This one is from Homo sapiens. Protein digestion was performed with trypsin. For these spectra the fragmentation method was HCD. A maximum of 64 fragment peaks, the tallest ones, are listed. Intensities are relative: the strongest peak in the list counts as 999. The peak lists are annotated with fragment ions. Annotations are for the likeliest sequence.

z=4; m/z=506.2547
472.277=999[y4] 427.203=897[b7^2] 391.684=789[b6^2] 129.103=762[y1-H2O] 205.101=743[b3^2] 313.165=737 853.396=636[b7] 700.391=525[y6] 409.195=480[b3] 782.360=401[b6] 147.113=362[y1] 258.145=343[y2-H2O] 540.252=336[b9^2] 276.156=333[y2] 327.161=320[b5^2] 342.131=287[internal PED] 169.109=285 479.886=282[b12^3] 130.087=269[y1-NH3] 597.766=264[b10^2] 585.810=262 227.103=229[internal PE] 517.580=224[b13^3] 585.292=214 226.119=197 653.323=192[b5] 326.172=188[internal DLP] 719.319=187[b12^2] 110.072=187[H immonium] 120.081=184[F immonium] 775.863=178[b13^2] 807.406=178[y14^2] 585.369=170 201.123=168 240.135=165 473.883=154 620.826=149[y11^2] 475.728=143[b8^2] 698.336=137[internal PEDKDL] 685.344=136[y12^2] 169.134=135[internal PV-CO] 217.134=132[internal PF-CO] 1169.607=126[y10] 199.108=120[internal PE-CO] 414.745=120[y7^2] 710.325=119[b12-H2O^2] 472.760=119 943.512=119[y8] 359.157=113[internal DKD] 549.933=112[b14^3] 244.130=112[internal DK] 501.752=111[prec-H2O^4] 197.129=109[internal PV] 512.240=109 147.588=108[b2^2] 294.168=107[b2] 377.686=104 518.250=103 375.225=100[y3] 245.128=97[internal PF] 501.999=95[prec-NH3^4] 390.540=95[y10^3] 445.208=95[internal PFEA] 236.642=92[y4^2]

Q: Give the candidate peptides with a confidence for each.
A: HRDPFEAPEDKDLPVEK (prob. 99%)